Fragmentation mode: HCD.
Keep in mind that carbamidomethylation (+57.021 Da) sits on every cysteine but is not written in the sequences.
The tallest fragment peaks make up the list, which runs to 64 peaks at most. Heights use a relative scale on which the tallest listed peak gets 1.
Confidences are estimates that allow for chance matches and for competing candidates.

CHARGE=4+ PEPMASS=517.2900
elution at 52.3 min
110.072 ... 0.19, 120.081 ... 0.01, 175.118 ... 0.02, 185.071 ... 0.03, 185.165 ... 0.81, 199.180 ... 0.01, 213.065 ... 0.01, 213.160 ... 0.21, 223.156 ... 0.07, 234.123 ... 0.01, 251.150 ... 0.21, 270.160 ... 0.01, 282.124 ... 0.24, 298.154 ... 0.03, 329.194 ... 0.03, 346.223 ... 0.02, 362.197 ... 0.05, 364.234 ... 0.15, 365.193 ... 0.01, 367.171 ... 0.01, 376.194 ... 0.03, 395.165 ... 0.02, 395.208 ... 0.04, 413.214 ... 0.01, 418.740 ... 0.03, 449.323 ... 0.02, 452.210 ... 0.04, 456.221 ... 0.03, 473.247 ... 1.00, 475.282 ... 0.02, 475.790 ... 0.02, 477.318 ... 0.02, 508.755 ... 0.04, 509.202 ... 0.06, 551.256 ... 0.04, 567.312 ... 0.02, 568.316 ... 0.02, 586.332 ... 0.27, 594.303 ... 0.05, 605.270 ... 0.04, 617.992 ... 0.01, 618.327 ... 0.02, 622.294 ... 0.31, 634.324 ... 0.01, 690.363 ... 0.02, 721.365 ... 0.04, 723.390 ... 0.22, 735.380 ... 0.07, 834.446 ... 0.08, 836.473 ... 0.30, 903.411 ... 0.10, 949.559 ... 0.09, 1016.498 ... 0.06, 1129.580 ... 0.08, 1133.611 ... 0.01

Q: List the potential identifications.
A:
#1 VIAGEHNIPWLLHLPGSGR, secure

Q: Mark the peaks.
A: 110.072 imm(H), 175.118 y1, 185.165 a2, 213.160 b2, 223.156 internal LH-CO, 251.150 internal LH, 362.197 y7^2, 364.234 internal LLH, 365.193 internal HNI, 376.194 y4, 395.165 internal AGEH, 418.740 y8^2, 456.221 y5-NH3, 473.247 y5, 475.282 y9^2, 477.318 internal LLHL, 568.316 y10^2, 586.332 y6, 721.365 b7, 723.390 y7, 834.446 b8, 836.473 y8, 949.559 y9

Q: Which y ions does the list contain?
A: y1, y4, y5, y6, y7, y8, y9 and y10.

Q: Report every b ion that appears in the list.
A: b2, b7 and b8.

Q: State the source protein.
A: Gamma-glutamylaminecyclotransferase (GGACT, Q9BVM4), residues 43 to 61.

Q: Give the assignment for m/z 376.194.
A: The peak at m/z 376.194 is the ion y4, which here means the last 4 residues (GSGR), charge 1+.